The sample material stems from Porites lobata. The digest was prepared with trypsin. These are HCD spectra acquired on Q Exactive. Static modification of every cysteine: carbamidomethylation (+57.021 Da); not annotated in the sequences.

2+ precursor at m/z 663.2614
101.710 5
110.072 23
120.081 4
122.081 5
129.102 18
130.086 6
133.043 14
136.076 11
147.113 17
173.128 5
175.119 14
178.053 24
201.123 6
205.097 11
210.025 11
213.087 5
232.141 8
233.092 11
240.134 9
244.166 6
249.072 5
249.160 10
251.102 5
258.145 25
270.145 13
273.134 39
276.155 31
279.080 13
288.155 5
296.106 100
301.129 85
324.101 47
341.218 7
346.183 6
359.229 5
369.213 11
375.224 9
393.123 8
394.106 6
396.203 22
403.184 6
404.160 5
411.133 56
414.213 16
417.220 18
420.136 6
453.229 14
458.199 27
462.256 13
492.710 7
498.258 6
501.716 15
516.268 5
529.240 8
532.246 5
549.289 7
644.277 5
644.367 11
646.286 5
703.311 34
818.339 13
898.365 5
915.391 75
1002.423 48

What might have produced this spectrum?
CYSPDGNDANGR, probability 99%

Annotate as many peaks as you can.
133.043: a1, 136.076: Imm-Y, 175.119: y1, 213.087: internal-PD, 232.141: y2, 233.092: internal-YS-H2O, 251.102: internal-YS, 296.106: a2, 324.101: b2, 346.183: y3, 393.123: b3-H2O, 411.133: b3, 417.220: y4, 458.199: y9++, 492.710: y10-H2O++, 501.716: y10++, 532.246: y5, 646.286: y6, 703.311: y7, 818.339: y8, 898.365: y9-NH3, 915.391: y9, 1002.423: y10

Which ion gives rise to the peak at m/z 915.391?
m/z: 915.391 | Ion: y9 | Description: the last 9 residues (PDGNDANGR), charge 1+

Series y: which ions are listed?
y1, y2, y3, y4, y5, y6, y7, y8, y9 and y10.